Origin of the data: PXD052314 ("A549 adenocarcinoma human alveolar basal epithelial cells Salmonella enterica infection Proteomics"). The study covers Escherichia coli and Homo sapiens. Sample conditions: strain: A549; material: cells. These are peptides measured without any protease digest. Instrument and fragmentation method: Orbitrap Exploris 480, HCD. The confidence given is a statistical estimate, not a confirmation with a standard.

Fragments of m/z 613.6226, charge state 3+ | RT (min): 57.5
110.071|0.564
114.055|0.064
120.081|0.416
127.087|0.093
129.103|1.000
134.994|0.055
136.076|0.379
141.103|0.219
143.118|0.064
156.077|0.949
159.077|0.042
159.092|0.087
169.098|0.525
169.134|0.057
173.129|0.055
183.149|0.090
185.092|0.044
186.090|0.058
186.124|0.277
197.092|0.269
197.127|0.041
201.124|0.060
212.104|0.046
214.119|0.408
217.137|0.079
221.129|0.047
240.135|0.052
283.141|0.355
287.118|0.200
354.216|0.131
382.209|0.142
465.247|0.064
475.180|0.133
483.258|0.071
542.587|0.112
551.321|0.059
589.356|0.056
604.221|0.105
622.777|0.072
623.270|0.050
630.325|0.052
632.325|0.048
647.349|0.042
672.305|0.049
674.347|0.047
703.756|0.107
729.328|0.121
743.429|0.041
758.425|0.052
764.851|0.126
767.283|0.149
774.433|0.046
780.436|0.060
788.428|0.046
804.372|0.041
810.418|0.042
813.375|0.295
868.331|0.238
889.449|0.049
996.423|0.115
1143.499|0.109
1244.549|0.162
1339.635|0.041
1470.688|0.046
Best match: VNPANVTFKTYEGMMH (firm, 99%)
PTMs: none
Share of listed intensity explained: 72%
Cleavages seen: 13 of 15
Organism: Homo sapiens
Neutral mass: 1837.846 Da
Peak assignments: y1 = 156.08, y2 = 287.12, y4 = 475.18, y5 = 604.22, y6 = 767.28, y7 = 868.33, y8 = 996.42, y9 = 1143.50, y10 = 1244.55, y10^2 = 622.78, y11^2 = 672.31, y12^2 = 729.33, y13^2 = 764.85, y14^2 = 813.38, y14^3 = 542.59, b2 = 214.12, b4 = 382.21, y14-H2O^2 = 804.37, b2-NH3 = 197.09, a2 = 186.12, a4 = 354.22, int(PA-CO) = 141.10, int(PA) = 169.10, int(VT-CO) = 173.13, int(VT) = 201.12, int(NP) = 212.10, int(NPA) = 283.14, int(PANVT) = 483.26, int(PANVTF) = 630.33, imm. H = 110.07, imm. F = 120.08, imm. Y = 136.08